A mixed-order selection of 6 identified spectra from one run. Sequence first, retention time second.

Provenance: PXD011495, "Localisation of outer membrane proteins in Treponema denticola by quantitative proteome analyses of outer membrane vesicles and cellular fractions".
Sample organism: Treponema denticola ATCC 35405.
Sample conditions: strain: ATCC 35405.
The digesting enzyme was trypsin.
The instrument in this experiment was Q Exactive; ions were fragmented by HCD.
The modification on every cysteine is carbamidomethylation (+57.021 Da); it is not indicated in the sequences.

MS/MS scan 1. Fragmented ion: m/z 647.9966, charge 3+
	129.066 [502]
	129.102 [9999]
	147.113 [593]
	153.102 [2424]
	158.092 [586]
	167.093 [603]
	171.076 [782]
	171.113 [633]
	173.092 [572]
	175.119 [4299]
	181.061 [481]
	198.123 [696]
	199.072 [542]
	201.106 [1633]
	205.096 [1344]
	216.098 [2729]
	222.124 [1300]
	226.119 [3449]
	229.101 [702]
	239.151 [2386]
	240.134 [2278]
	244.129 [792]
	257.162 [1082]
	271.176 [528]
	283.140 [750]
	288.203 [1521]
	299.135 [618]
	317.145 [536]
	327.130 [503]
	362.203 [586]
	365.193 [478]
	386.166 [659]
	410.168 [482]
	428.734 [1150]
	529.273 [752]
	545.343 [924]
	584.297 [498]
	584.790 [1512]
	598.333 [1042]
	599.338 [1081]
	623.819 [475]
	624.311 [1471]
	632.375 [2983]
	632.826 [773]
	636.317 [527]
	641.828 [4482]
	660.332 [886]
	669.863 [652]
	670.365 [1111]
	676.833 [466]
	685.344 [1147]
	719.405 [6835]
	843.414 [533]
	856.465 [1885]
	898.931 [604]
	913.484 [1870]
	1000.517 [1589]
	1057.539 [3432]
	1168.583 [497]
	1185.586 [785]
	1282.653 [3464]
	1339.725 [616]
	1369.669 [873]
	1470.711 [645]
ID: KQSQTSPQGSGHSSGSILR
Certainty: 99%
Runners-up: none in contention
Ion assignments: 158.092 = y1-NH3, 175.119 = y1, 198.123 = int PQ-CO, 216.098 = int QS, 226.119 = int PQ, 239.151 = b2-H2O, 240.134 = b2-NH3, 257.162 = b2, 271.176 = y2-NH3, 283.140 = int PQG, 288.203 = y2, 299.135 = int SQT-H2O, 317.145 = int SQT, 428.734 = y8++, 529.273 = y11++, 545.343 = y5, 584.297 = y12-H2O++, 584.790 = y12-NH3++, 632.375 = y6, 632.826 = y13-H2O++, 641.828 = y13++, 660.332 = b6, 676.833 = y14-NH3++, 685.344 = y14++, 719.405 = y7, 843.414 = y17++, 856.465 = y8, 898.931 = y18-NH3++, 913.484 = y9, 1000.517 = y10, 1057.539 = y11, 1282.653 = y13
RT: 24.5 min

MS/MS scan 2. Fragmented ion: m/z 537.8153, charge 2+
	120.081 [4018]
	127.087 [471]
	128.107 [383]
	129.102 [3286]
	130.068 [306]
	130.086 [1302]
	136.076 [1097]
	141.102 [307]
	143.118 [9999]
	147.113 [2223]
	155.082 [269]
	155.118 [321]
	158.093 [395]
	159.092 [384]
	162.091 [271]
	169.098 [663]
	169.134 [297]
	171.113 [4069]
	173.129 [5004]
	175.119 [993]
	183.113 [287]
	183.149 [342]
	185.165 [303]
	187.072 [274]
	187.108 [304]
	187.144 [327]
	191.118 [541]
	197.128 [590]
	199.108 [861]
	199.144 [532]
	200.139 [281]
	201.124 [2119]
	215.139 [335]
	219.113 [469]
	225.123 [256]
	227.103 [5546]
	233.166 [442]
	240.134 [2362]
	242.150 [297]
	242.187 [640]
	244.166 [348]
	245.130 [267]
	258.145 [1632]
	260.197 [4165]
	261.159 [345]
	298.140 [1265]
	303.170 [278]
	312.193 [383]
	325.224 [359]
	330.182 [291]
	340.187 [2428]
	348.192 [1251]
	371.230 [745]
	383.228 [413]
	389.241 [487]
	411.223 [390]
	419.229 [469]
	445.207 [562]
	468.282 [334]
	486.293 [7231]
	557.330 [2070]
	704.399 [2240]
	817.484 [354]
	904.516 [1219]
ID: AVSLFAPEIK
Certainty: 99%
Runners-up: none in contention
Ion assignments: 120.081 = immonium F, 129.102 = y1-H2O, 130.086 = y1-NH3, 141.102 = int AP-CO, 143.118 = a2, 147.113 = y1, 169.098 = int AP, 171.113 = b2, 173.129 = int SL-CO, 183.113 = int SL-H2O, 187.108 = int VS, 191.118 = int FA-CO, 199.108 = int PE-CO, 201.124 = int SL, 219.113 = int FA, 227.103 = int PE, 233.166 = int LF-CO, 240.134 = b3-H2O, 242.187 = y2-H2O, 258.145 = b3, 260.197 = y2, 261.159 = int LF, 298.140 = int APE, 330.182 = int SLF-H2O, 340.187 = int PEI, 348.192 = int SLF, 371.230 = b4, 389.241 = y3, 411.223 = int APEI, 419.229 = int SLFA, 445.207 = int FAPE, 468.282 = y4-H2O, 486.293 = y4, 557.330 = y5, 704.399 = y6, 817.484 = y7, 904.516 = y8
RT: 68.0 min

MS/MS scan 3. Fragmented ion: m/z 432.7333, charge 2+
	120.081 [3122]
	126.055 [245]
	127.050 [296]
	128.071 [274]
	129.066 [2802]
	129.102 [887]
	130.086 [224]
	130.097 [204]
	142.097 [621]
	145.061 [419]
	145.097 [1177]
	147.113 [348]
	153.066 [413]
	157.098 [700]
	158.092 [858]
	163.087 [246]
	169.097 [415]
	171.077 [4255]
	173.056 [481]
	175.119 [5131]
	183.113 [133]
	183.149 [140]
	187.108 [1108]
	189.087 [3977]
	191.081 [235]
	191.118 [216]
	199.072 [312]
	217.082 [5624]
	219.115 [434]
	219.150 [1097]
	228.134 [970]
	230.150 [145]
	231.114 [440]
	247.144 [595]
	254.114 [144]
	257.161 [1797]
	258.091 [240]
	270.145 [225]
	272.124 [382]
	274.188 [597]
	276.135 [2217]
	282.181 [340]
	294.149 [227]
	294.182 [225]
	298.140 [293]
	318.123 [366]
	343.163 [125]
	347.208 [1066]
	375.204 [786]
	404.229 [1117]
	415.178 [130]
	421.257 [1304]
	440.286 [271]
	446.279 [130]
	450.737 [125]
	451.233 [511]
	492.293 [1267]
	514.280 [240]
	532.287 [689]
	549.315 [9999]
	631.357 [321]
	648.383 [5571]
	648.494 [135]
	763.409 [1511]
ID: TDVGAFVR
Certainty: 99%
Runners-up: none in contention
Ion assignments: 120.081 = immonium F, 129.066 = int GA, 129.102 = int VG-CO, 157.098 = int VG, 158.092 = y1-NH3, 175.119 = y1, 189.087 = a2, 191.118 = int AF-CO, 199.072 = b2-H2O, 217.082 = b2, 219.115 = int AF, 219.150 = int FV-CO, 228.134 = int VGA, 247.144 = int FV, 257.161 = y2-NH3, 272.124 = int DVG, 274.188 = y2, 276.135 = int GAF, 298.140 = b3-H2O, 343.163 = int DVGA, 375.204 = int VGAF, 404.229 = y3-NH3, 421.257 = y3, 492.293 = y4, 532.287 = y5-NH3, 549.315 = y5, 631.357 = y6-NH3, 648.383 = y6, 763.409 = y7
RT: 45.4 min

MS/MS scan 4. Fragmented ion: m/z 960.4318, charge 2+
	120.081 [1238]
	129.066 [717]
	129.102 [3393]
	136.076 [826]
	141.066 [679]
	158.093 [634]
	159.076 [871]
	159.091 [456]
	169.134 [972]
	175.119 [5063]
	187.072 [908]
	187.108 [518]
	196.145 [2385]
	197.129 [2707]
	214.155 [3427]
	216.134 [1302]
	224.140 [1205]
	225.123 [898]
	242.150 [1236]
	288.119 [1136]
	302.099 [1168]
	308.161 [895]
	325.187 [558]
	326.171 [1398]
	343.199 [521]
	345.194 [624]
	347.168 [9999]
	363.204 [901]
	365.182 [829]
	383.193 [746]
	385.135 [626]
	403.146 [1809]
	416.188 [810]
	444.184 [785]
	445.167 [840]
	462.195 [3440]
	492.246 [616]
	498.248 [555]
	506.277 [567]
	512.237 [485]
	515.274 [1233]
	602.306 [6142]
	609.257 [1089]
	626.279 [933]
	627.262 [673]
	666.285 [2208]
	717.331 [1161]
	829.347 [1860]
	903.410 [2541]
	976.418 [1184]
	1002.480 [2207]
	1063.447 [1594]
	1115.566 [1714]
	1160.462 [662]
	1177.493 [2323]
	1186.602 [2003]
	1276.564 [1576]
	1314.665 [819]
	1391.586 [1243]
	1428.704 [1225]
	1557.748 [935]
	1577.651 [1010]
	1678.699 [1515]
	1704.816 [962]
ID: QLTGEDVNSFYGFDGDR
Certainty: 90%
Runners-up: none in contention
Ion assignments: 120.081 = immonium F, 136.076 = immonium Y, 141.066 = int TG-H2O, 158.093 = y1-NH3, 159.076 = int TG, 175.119 = y1, 187.072 = int GE, 214.155 = a2, 224.140 = b2-H2O, 225.123 = b2-NH3, 242.150 = b2, 288.119 = int TGE, 302.099 = int GED, 325.187 = b3-H2O, 326.171 = b3-NH3, 343.199 = b3, 347.168 = y3, 383.193 = b4-NH3, 403.146 = int TGED, 444.184 = y4-H2O, 445.167 = y4-NH3, 462.195 = y4, 512.237 = b5-NH3, 609.257 = y5, 626.279 = b6-H2O, 627.262 = b6-NH3, 666.285 = y6, 829.347 = y7, 976.418 = y8, 1063.447 = y9, 1160.462 = y10-NH3, 1177.493 = y10, 1276.564 = y11, 1391.586 = y12, 1577.651 = y14, 1678.699 = y15
Likely co-fragmented peptide: SKFENQALVWDSPWGR [z=2] - 216.134 = b2, 363.204 = b3, 492.246 = b4, 515.274 = y4, 602.306 = y5, 717.331 = y6, 903.410 = y7, 1002.480 = y8, 1115.566 = y9, 1186.602 = y10, 1314.665 = y11, 1428.704 = y12, 1557.748 = y13, 1704.816 = y14
RT: 70.6 min

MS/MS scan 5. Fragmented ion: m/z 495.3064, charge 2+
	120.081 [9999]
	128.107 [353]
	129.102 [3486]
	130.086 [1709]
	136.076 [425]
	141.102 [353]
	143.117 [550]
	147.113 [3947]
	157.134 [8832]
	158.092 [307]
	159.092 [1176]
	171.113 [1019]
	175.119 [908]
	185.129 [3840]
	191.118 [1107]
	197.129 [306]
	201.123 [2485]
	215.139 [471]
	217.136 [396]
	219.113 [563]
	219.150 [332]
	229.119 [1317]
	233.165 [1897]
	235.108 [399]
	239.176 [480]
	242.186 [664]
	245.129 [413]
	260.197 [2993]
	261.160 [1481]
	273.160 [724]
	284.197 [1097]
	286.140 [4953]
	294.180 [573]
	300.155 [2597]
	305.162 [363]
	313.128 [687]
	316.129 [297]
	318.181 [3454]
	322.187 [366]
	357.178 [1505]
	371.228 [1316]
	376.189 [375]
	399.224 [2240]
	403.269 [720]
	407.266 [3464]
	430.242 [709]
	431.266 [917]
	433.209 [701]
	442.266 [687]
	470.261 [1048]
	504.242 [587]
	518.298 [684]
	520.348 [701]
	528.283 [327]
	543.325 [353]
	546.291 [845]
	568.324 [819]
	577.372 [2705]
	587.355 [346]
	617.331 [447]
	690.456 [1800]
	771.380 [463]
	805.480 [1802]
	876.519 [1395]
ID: LADIGLFLK
Certainty: 99%
Runners-up: none in contention
Ion assignments: 120.081 = immonium F, 129.102 = y1-H2O, 130.086 = y1-NH3, 143.117 = int IG-CO, 147.113 = y1, 157.134 = a2, 171.113 = int IG, 185.129 = b2, 201.123 = int DI-CO, 229.119 = int DI, 233.165 = int LF-CO, 242.186 = y2-H2O, 260.197 = y2, 261.160 = int LF, 284.197 = int IGL, 286.140 = int DIG, 300.155 = b3, 318.181 = int GLF, 357.178 = int ADIG, 399.224 = int DIGL, 407.266 = y3, 431.266 = int IGLF, 442.266 = a5, 470.261 = b5, 520.348 = y4, 577.372 = y5, 690.456 = y6, 805.480 = y7, 876.519 = y8
RT: 77.0 min

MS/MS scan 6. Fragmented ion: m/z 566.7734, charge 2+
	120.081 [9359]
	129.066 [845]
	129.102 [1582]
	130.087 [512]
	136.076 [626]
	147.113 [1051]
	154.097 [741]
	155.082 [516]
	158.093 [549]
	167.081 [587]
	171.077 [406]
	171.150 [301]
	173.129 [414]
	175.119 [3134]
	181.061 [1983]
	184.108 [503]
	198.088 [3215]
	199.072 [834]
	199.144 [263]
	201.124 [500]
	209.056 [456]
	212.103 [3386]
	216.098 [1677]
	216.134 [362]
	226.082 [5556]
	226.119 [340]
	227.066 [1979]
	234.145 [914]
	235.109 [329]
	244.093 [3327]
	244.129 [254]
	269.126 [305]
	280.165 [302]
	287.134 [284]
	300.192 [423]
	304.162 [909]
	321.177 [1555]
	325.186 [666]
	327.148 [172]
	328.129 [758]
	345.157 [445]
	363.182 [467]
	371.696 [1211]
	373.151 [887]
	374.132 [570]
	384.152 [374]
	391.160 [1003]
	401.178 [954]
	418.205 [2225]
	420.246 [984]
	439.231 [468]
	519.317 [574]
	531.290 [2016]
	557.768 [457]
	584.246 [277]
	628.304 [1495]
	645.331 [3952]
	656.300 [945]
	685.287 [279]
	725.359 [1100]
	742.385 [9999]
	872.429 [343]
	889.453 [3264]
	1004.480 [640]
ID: QDFPNINER
Certainty: 99%
Runners-up: none in contention
Ion assignments: 120.081 = immonium F, 158.093 = y1-NH3, 175.119 = y1, 184.108 = int PN-CO, 212.103 = int PN, 216.098 = a2, 226.082 = b2-H2O, 227.066 = b2-NH3, 244.093 = b2, 287.134 = y2-NH3, 304.162 = y2, 325.186 = int PNI, 363.182 = y6-NH3++, 371.696 = y6++, 373.151 = b3-H2O, 374.132 = b3-NH3, 391.160 = b3, 401.178 = y3-NH3, 418.205 = y3, 439.231 = int PNIN, 531.290 = y4, 557.768 = precursor-H2O++, 584.246 = b5-H2O, 628.304 = y5-NH3, 645.331 = y5, 725.359 = y6-NH3, 742.385 = y6, 872.429 = y7-NH3, 889.453 = y7, 1004.480 = y8
RT: 45.3 min